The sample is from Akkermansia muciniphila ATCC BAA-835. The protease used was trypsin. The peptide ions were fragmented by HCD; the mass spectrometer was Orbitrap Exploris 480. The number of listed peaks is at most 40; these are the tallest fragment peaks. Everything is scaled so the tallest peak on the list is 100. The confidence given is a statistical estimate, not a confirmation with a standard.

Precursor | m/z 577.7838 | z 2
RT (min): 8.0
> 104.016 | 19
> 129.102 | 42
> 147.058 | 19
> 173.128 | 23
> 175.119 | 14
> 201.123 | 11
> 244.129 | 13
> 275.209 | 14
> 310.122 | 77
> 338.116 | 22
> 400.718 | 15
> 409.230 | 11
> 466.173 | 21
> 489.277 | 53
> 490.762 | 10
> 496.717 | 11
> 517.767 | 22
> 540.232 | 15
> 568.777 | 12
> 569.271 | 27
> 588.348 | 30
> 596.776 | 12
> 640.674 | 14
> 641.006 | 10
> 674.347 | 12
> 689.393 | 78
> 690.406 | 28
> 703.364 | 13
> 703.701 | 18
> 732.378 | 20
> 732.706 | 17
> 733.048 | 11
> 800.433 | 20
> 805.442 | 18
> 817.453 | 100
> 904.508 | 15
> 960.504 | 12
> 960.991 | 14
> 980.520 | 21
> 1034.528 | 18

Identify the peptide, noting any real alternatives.
C(pam)YQTVGKER
P(correct): 90%

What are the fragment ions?
175.119 y1, 489.277 y4, 588.348 y5, 689.393 y6, 817.453 y7, 409.230 y7(2+), 980.520 y8, 490.762 y8(2+), 338.116 b2, 466.173 b3, 800.433 y7-17, 400.718 y7-17(2+), 147.058 a1, 310.122 a2, 568.777 precursor-18(2+), 569.271 precursor-17(2+), 173.128 int. TV-28, 201.123 int. TV

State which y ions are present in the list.
y1, y4, y5, y6, y7 and y8.

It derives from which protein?
DNA-directed RNA polymerase subunit beta' (rpoC, B2UQY1), residues 619 to 627.